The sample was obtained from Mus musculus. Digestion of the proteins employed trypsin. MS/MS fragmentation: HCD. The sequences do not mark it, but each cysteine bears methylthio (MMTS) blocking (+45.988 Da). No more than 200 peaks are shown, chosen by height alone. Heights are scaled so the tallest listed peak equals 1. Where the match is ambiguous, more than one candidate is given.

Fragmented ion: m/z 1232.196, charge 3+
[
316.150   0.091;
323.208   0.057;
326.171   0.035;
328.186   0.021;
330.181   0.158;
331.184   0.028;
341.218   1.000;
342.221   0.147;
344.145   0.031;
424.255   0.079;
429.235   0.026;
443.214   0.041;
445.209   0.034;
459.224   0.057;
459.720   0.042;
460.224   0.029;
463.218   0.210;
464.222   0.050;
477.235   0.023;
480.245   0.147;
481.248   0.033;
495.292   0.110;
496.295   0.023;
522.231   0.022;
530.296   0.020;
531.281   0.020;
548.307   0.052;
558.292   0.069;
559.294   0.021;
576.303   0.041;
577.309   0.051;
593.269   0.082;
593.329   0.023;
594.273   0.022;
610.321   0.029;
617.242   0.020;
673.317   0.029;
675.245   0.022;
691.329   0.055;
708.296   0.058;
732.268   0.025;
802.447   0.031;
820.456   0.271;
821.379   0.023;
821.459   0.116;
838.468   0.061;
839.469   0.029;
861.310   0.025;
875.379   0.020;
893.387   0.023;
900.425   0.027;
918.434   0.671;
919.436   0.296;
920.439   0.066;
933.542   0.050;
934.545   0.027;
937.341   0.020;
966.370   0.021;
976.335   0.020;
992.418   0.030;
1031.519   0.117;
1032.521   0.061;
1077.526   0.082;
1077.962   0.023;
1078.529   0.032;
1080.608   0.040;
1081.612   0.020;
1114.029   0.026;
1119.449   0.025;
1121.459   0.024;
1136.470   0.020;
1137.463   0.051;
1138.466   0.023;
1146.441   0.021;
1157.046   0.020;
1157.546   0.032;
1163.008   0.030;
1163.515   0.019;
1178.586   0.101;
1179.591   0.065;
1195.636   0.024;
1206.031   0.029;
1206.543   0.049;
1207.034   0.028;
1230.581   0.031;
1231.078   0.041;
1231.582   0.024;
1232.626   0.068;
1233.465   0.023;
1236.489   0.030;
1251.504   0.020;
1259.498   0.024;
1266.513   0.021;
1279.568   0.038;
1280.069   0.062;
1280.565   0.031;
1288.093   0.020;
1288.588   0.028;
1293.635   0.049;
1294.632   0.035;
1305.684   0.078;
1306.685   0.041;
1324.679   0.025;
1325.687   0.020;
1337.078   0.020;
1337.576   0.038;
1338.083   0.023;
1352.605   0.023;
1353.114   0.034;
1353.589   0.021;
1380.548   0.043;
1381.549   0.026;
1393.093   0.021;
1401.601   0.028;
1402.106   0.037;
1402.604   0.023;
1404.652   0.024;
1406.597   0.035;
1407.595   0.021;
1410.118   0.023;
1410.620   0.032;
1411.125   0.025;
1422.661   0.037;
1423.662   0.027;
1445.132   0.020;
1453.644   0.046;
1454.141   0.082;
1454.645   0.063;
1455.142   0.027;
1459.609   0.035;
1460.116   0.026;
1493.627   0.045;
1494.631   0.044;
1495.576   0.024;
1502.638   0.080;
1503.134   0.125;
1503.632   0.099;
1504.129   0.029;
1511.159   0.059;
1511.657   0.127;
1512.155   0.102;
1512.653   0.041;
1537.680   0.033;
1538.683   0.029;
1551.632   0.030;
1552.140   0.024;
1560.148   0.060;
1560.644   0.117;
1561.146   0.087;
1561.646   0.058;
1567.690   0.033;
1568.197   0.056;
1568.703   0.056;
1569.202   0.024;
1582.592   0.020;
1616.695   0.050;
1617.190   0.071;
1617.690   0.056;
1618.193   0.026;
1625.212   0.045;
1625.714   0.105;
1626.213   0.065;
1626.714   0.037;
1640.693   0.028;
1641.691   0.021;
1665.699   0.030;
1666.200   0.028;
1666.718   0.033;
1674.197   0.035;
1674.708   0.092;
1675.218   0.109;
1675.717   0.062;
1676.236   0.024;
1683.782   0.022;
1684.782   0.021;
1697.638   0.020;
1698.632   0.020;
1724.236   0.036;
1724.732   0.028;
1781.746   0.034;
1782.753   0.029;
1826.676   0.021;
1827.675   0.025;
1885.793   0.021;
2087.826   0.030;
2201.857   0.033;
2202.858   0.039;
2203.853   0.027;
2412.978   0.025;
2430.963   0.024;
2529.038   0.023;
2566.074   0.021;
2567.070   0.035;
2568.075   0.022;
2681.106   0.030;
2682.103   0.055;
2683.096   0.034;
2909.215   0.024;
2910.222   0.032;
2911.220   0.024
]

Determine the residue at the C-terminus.
Lysine, K.

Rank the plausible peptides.
- FTVDLDSDEDFSGLDEKDEDEDFLPLDAT(ph)PPK (0.99)

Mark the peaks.
341.218 = y3+, 918.434 = y8+, 919.436 = y8+ isotope, 820.456 = y8-H3PO4+, 463.218 = b4+, 330.181 = b3-H2O+, 342.221 = y3+ isotope, 1511.657 = y27-H3PO4++ isotope, 1503.134 = y26++ isotope, 1031.519 = y9+, 1560.644 = y27++ isotope, 821.459 = y8-H3PO4+ isotope, 495.292 = y5-H3PO4+, 1675.218 = y29++ 2nd isotope, 1625.714 = y29-H3PO4++ isotope, 1512.155 = y27-H3PO4++ 2nd isotope, 1178.586 = y10+, 1503.632 = y26++ 2nd isotope, 1674.708 = y29++ isotope, 316.150 = internal TVD, 1561.146 = y27++ 2nd isotope, 593.269 = y5+, 1454.141 = y26-H3PO4++ isotope, 1502.638 = y26++, 424.255 = y4-H3PO4+, 1617.190 = y28++ isotope, 558.292 = b5-H2O+, 920.439 = y8+ 2nd isotope, 1626.213 = y29-H3PO4++ 2nd isotope, 1179.591 = y10+ isotope, 1454.645 = y26-H3PO4++ 2nd isotope, 1280.069 = y22++ isotope, 1675.717 = y29++ 3rd isotope, 1032.521 = y9+ isotope, 1560.148 = y27++, 1511.159 = y27-H3PO4++, 1561.646 = y27++ 3rd isotope, 708.296 = y6+, 323.208 = y3-H2O+, 1617.690 = y28++ 2nd isotope, 1568.197 = y28-H3PO4++ isotope, 1568.703 = y28-H3PO4++ 2nd isotope, 691.329 = b6+, 548.307 = a5+, 1137.463 = b10+, 933.542 = y9-H3PO4+, 1616.695 = y28++, 464.222 = b4+ isotope, 1206.543 = y21++ isotope, 1453.644 = y26-H3PO4++, 1493.627 = y26-H2O++, 1625.212 = y29-H3PO4++, 576.303 = b5+, 1512.653 = y27-H3PO4++ 3rd isotope, 443.214 = internal VDLD, 1231.078 = y22-H3PO4++ isotope, 1080.608 = y10-H3PO4+, 1279.568 = y22++, 1337.576 = y23++ isotope, 1626.714 = y29-H3PO4++ 3rd isotope, 1402.106 = y24++ isotope, 1422.661 = y12+, 1674.197 = y29++, 326.171 = internal PLD, 1781.746 = y15+, 445.209 = b4-H2O+, 1353.114 = y24-H3PO4++ isotope, 1567.690 = y28-H3PO4++, 1537.680 = y13+, 1157.546 = y21-H3PO4++ isotope, 1410.620 = y25-H3PO4++ isotope, 1280.565 = y22++ 2nd isotope, 344.145 = internal DLD, 1230.581 = y22-H3PO4++, 1665.699 = y29-NH3++, 1538.683 = y13+ isotope, 673.317 = b6-H2O+, 610.321 = y6-H3PO4+, 1206.031 = y21++, 1504.129 = y26++ 3rd isotope, 1782.753 = y15+ isotope, 1666.200 = y29-NH3++ isotope, 1288.588 = y23-H3PO4++ isotope, 1401.601 = y24++, 331.184 = b3-H2O+ isotope, 900.425 = y8-H2O+, 934.545 = y9-H3PO4+ isotope, 1455.142 = y26-H3PO4++ 3rd isotope, 1423.662 = y12+ isotope, 429.235 = internal TVDL, 1618.193 = y28++ 3rd isotope, 1119.449 = b10-H2O+, 1324.679 = y12-H3PO4+, 1411.125 = y25-H3PO4++ 2nd isotope, 1231.582 = y22-H3PO4++ 2nd isotope, 1404.652 = y12-H2O+, 1195.636 = y11-H3PO4+, 1569.202 = y28-H3PO4++ 3rd isotope, 893.387 = b8+, 496.295 = y5-H3PO4+ isotope, 1138.466 = b10+ isotope, 1402.604 = y24++ 2nd isotope, 1352.605 = y24-H3PO4++, 1338.083 = y23++ 2nd isotope, 821.379 = y7+, 1410.118 = y25-H3PO4++, 1683.782 = y15-H3PO4+, 522.231 = y4+, 594.273 = y5+ isotope, 328.186 = internal VDL, 1266.513 = b11-H2O+, 1684.782 = y15-H3PO4+ isotope, 1393.093 = y24-NH3++, 559.294 = b5-H2O+ isotope, 1288.093 = y23-H3PO4++, 1337.078 = y23++, 1081.612 = y10-H3PO4+ isotope, 1325.687 = y12-H3PO4+ isotope, 1157.046 = y21-H3PO4++, 875.379 = b8-H2O+

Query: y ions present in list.
y3, y4, y5, y6, y7, y8, y9, y10, y12, y13, y15, y21, y22, y23, y24, y26, y27, y28 and y29.

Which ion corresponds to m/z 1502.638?
The peak at m/z 1502.638 is y26++: the last 26 residues (SDEDFSGLDEKDEDEDFLPLDATPPK), charge 2+.